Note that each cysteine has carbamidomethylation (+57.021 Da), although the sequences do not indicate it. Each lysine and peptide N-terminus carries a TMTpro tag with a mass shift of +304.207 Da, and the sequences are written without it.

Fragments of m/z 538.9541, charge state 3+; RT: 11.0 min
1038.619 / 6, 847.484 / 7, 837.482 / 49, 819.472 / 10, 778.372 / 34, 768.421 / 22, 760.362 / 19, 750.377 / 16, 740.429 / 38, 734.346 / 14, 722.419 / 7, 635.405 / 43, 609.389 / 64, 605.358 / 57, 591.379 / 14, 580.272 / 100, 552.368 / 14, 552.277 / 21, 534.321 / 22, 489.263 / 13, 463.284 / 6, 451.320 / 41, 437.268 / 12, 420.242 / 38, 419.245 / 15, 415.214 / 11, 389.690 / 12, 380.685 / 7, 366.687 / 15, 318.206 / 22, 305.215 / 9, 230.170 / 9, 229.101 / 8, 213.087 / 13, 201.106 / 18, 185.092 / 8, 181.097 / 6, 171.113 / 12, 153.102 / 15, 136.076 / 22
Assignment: DCPTPMGTK
Chance of being right: 99%
Could also be: none
Formula: C56[13C]14H117N13[15N]4O21S2
Theoretical neutral mass: 1613.8402 Da
Neutral mass: 1613.840 Da
Order not fixed by the main ion series: P3-T4
Ions assigned:
1038.619 / 6 [?], 847.484 / 7 [?], 837.482 / 49 [y5], 819.472 / 10 [y5-H2O], 778.372 / 34 [b4], 768.421 / 22 [?], 760.362 / 19 [b4-H2O], 750.377 / 16 [a4], 740.429 / 38 [y4], 734.346 / 14 [?], 722.419 / 7 [y4-H2O], 635.405 / 43 [?], 609.389 / 64 [y3], 605.358 / 57 [?], 591.379 / 14 [y3-H2O], 580.272 / 100 [b2], 552.368 / 14 [y2], 552.277 / 21 [a2], 534.321 / 22 [?], 489.263 / 13 [?], 463.284 / 6 [?], 451.320 / 41 [y1], 437.268 / 12 [?], 420.242 / 38 [b1], 419.245 / 15 [y5^2+], 415.214 / 11 [?], 389.690 / 12 [?], 380.685 / 7 [?], 366.687 / 15 [?], 318.206 / 22 [?], 305.215 / 9 [whole tag], 230.170 / 9 [?], 229.101 / 8 [int PM], 213.087 / 13 [?], 201.106 / 18 [int PM-CO], 185.092 / 8 [?], 181.097 / 6 [?], 171.113 / 12 [?], 153.102 / 15 [?], 136.076 / 22 [?]

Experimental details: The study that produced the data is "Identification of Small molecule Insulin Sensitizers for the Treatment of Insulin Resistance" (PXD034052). The sample material stems from Mus musculus. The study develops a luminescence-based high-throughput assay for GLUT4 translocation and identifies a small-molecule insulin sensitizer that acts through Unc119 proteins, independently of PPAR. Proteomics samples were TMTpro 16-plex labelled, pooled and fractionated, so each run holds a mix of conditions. Sample conditions: multiplex: pooled TMTpro-16plex channels of mixed experimental conditions. Proteolysis: trypsin. Mass spectrometer Orbitrap Eclipse, fragmentation HCD.